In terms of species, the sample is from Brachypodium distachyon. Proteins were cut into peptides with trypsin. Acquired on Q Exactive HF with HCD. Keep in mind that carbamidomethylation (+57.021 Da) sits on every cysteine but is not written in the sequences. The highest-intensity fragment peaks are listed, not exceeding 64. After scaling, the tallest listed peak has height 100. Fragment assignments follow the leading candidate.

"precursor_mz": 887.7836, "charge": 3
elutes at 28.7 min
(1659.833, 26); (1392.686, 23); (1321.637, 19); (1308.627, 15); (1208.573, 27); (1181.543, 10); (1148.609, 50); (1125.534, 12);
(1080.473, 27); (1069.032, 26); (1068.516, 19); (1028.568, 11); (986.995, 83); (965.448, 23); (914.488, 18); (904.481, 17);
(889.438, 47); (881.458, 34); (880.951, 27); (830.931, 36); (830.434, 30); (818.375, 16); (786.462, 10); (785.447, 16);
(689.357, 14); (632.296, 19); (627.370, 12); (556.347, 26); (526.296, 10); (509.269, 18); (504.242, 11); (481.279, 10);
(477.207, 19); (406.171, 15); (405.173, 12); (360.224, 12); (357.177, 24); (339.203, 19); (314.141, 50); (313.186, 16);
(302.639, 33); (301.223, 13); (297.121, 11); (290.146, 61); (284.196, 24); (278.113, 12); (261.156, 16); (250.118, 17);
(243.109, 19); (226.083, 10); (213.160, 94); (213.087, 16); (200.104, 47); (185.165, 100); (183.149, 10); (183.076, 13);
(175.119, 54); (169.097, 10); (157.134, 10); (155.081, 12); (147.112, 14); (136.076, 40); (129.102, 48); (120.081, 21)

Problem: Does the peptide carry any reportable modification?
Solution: No.

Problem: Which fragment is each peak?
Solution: 175.119: y_1 +R, 290.146: y_2 +D, 405.173: y_3 +D, 504.242: y_4 +V, 632.296: y_5 +Q, 818.375: y_6 +W, 965.448: y_7 +F, 1080.473: y_8 +D, 1208.573: y_9 +K, 1321.637: y_10 +I, 1392.686: y_11 +A, 1659.833: y_14 +PGL, 830.434: y_14 2+, 880.951: y_15 2+ +T, 986.995: y_17 2+ +PD, 1068.516: y_18 2+ +Y, 1125.534: y_19 2+ +N, 213.160: b_2 +VL, 284.196: b_3 +A, 526.296: b_5 +QN, 689.357: b_6 +Y, 509.269: b_5-NH3, 185.165: a_2, 155.081: PG internal, 200.104: AQ internal, 213.087: PD internal, 243.109: QN internal, 250.118: NY-CO internal, 278.113: NY internal, 313.186: LAQ internal, 339.203: PGLA internal, 406.171: QNY internal, 477.207: AQNY internal, 120.081: imm. F, 136.076: imm. Y, 830.931: y_14 2+ isotope, 881.458: y_15 2+ isotope

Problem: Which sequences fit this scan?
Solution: VLAQNYPDTPGLAIKDFWQVDDR (secure)